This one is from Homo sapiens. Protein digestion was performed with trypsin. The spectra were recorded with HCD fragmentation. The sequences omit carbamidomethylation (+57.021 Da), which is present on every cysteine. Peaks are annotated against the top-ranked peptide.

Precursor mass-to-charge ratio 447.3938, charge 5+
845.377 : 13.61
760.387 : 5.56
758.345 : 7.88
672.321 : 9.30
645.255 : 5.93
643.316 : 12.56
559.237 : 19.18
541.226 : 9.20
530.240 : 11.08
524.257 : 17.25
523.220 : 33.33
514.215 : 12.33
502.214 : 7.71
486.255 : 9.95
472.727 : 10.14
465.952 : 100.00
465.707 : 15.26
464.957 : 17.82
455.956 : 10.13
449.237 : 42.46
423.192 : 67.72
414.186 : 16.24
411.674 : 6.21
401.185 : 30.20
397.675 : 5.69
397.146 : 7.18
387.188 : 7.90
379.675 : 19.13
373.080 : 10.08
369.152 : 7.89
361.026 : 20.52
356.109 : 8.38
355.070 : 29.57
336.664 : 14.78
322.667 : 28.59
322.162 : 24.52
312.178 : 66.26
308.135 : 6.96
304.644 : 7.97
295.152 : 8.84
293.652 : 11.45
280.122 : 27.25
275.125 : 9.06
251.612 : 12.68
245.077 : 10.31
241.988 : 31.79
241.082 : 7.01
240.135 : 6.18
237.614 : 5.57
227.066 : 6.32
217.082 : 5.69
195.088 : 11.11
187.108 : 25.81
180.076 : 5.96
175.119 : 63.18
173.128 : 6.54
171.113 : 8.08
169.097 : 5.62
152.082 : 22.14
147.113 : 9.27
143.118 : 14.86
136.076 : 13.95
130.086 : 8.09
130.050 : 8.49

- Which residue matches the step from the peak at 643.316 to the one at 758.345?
  Difference 115.029, in line with aspartate (D) (residue mass 115.027).

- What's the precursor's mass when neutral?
  From (m/z − 1.00728) × 5 we get 2231.933 Da.

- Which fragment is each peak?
  y(1) = 175.119 | y(2) = 312.178 | y(3) = 449.237 | y(4)++ = 293.652 | y(5) = 643.316 | y(5)++ = 322.162 | y(6) = 758.345 | y(6)++ = 379.675 | y(7) = 845.377 | y(7)++ = 423.192 | y(8)++ = 472.727 | y(9)++ = 530.240 | b(1) = 180.076 | b(2) = 308.135 | b(4) = 502.214 | b(4)++ = 251.612 | b(5) = 559.237 | b(5)++ = 280.122 | b(6) = 672.321 | b(6)++ = 336.664 | b(7)++ = 401.185 | b(8)++ = 465.707 | b(9)++ = 523.220 | b(11)++ = 645.255 | y(2)-NH3 = 295.152 | y(7)-H2O++ = 414.186 | b(5)-H2O = 541.226 | b(9)-H2O++ = 514.215 | a(1) = 152.082 | internal GI-CO = 143.118 | internal VS-H2O = 169.097 | internal GI = 171.113 | internal VS = 187.108 | internal GH = 195.088 | internal ED-CO = 217.082 | internal ED-H2O = 227.066 | internal ED = 245.077 | internal HH = 275.125 | internal SDGH = 397.146

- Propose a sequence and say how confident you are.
  (ac)-HQGHGIEEDEDVSDGHHHR (near certain)